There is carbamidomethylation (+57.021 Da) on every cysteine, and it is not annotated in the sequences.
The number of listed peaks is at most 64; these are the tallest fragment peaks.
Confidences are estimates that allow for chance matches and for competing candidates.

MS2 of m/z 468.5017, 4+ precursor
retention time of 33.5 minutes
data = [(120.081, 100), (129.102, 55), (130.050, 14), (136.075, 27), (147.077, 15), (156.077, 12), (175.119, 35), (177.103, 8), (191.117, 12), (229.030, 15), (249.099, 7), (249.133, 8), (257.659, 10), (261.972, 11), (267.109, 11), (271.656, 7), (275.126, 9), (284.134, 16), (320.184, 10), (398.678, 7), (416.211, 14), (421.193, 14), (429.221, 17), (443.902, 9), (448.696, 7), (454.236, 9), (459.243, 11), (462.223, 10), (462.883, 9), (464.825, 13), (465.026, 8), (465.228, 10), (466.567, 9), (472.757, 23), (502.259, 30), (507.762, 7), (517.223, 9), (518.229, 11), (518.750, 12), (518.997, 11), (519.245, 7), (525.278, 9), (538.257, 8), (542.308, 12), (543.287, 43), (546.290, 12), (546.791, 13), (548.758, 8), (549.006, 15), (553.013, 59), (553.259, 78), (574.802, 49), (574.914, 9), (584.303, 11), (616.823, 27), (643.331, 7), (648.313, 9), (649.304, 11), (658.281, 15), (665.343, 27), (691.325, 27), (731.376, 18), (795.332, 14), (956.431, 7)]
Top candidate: KRGEAPFAQRIDPTRE
Probability correct: 90%
Monoisotopic mass: 1869.9809 Da | Mass error: -1.7 ppm | Share of listed intensity explained: 27% | Cleavages seen: 5 of 15 | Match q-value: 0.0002 | Protein's organism: Homo sapiens | Measured neutral mass: 1869.978 Da | Order taken from the database: K1-A5, Q9-D12, P13-E16
What each peak is: 502.26 = y4; 507.76 = y8²⁺; 543.29 = y9²⁺; 616.82 = y10²⁺; 665.34 = y11²⁺; 443.90 = y11³⁺; 542.31 = b5; 271.66 = b5²⁺; 320.18 = b6²⁺; 130.05 = y1-H2O; 454.24 = b4-NH3; 525.28 = b5-NH3; 120.08 = imm. F

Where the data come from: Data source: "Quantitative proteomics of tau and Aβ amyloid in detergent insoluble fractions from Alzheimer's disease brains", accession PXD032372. Organism(s): Homo sapiens. Sample details: material: frontal cortex; clinical group: Alzheimer's disease. The peptides result from digestion with Lys-N. Spectra from Orbitrap Eclipse, fragmentation method HCD.